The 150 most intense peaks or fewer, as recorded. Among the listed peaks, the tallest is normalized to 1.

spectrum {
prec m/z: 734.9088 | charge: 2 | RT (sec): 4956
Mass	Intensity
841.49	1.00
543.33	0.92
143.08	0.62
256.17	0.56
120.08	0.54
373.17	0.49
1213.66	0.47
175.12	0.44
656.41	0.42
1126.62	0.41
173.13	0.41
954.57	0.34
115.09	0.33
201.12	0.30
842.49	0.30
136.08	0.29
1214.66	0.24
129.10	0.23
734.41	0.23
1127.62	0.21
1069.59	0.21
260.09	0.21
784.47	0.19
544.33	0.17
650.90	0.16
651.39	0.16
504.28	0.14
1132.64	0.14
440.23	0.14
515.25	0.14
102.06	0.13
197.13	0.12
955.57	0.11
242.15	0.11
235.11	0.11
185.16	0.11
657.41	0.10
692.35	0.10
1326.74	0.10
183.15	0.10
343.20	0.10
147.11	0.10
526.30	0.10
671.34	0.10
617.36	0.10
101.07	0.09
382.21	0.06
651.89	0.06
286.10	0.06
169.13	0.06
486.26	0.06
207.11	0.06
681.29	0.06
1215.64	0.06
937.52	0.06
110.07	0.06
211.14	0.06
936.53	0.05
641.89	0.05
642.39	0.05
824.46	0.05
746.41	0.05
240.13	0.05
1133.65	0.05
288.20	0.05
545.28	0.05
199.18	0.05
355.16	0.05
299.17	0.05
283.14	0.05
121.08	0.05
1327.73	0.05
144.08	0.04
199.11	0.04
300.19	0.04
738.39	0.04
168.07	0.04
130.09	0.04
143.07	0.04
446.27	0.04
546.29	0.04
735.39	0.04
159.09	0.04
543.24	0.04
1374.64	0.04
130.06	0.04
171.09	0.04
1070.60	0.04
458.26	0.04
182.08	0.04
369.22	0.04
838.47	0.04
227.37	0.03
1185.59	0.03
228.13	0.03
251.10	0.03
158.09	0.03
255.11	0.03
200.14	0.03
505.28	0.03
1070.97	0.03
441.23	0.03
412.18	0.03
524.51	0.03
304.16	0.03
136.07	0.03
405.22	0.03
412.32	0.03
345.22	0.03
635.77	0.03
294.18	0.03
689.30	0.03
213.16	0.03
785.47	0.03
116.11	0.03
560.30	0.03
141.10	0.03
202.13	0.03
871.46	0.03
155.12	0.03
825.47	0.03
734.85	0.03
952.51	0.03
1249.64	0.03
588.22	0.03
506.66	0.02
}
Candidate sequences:
1. [Carbamyl]-VLSGDLGQLPTGIR	0.99
Modifications: carbamylation on the N-terminus
Chemical formula: C63H109N19O21
Monoisotopic mass: 1467.8045 Da
Explained intensity: 63%
Backbone bonds with an ion: 13 of 13
Protein: Phosphoenolpyruvate carboxykinase [GTP], mitochondrial (PCK2, Q16822)
Residues: 32-45
Taxon: Homo sapiens
Residues whose order the peaks leave open: none
Peak assignments: 175.12 -> y1, 288.20 -> y2, 345.22 -> y3, 446.27 -> y4, 543.33 -> y5, 656.41 -> y6, 784.47 -> y7, 841.49 -> y8, 954.57 -> y9, 1069.59 -> y10, 1126.62 -> y11, 1213.66 -> y12, 1326.74 -> y13, 143.08 -> b1, 256.17 -> b2, 343.20 -> b3, 515.25 -> b5, 158.09 -> y1-NH3, 526.30 -> y5-NH3, 824.46 -> y8-NH3, 382.21 -> b4-H2O, 115.09 -> a1, 173.13 -> internal-LS-CO, 183.15 -> internal-LP-CO, 199.11 -> internal-PT, 201.12 -> internal-LS, 211.14 -> internal-LP, 242.15 -> internal-QL, 260.09 -> internal-SGD, 299.17 -> internal-LGQ, 369.22 -> internal-LPTG, 373.17 -> internal-LSGD, 101.07 -> imm. Q, 202.13 -> internal-LS M+1, 544.33 -> y5 M+1, 785.47 -> y7 M+1, 842.49 -> y8 M+1, 955.57 -> y9 M+1, 1070.60 -> y10 M+1, 1127.62 -> y11 M+1, 1214.66 -> y12 M+1

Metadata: Species: Homo sapiens. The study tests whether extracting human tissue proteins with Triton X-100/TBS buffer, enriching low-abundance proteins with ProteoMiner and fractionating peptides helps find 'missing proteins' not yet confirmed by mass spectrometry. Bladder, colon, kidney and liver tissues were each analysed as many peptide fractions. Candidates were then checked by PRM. Sample conditions: material: liver tissue; method: LC-MS/MS, Q Exactive HF. Cleavage enzyme: trypsin. Frag. method: HCD.